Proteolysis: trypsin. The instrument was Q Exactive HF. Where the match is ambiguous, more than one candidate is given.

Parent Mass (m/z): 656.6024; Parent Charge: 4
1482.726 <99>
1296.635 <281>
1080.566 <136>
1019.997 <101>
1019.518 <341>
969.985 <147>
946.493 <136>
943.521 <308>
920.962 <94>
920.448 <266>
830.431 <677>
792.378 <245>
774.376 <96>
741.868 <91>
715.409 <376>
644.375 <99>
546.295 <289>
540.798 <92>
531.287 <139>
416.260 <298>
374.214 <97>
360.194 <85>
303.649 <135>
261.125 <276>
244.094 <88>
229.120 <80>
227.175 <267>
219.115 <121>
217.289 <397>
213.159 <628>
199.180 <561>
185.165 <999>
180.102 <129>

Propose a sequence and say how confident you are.
* VLILM(ox)VVDNKWTDHIDALDQLR (99%)

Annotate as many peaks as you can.
y3 416.260; y4 531.287; y5 644.375; y6 715.409; y7 830.431; y8 943.521; y9 1080.566; y9^2 540.798; y11 1296.635; y12 1482.726; y12^2 741.868; y15^2 920.448; y16^2 969.985; y17^2 1019.518; b2 213.159; b16-NH3^2 946.493; a2 185.165; LI-CO internal 199.180; LI internal 227.175; DQ internal 244.094; LM(ox) internal 261.125; LM(ox)V internal 360.194

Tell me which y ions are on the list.
y3, y4, y5, y6, y7, y8, y9, y11, y12, y15, y16 and y17.

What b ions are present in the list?
b2.

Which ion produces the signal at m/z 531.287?
The peak at m/z 531.287 is assigned to y4, which represents the last 4 residues (DQLR), charge 1+.

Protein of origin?
Protein translocase subunit SecA (secA, Q8DSF0), residues 715 to 736.